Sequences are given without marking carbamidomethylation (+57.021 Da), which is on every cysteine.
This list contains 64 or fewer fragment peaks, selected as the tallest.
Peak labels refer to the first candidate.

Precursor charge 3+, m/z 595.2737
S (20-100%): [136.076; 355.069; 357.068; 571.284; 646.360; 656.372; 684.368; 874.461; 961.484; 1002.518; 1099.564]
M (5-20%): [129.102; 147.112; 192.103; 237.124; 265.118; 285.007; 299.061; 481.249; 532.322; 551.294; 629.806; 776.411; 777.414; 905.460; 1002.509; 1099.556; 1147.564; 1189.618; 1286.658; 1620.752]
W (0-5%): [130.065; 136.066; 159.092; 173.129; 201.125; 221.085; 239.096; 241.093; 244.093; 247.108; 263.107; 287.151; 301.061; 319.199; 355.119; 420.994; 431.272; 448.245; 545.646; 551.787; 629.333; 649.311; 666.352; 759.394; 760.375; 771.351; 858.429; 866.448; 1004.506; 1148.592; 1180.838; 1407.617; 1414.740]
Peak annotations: y1 +K = 147.112, y4 +AGR = 431.272, y5 +T = 532.322, y6 +N = 646.360, y7 +M = 777.414, y8 +P = 874.461, y9 +S = 961.484, y9(2+) = 481.249, y10 +W = 1147.564, y14 = 1620.752, b2 +YT = 265.118, y1-H2O = 129.102, y6-NH3 = 629.333, y7-H2O = 759.394, y7-NH3 = 760.375, y11-NH3(2+) = 629.806, b2-H2O = 247.108, a2 = 237.124, immonium Y = 136.076, immonium W = 159.092
Match: YTEDQWSPMNTAGRK - 99%
Calculated mass: 1782.7995 Da
Matched intensity: 32%
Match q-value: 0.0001
From protein: Eukaryotic translation initiation factor 4 gamma 3 isoform X1 (LOC113495640, A0A7E5VPR5)
Protein's organism: Trichoplusia ni
Neutral mass: 1782.799 Da

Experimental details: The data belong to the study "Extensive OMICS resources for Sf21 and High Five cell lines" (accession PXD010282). The study's record names Spodoptera frugiperda and Trichoplusia ni. Sample details: strain: High Five; material: cells; extract: tryptic peptides, high pH reversed-phase prefractionated; method: MaxQuant Andromeda peak list, HCD FTMS. Cleaved with trypsin. Charge deconvolution was applied to those fragments whose charge was readable.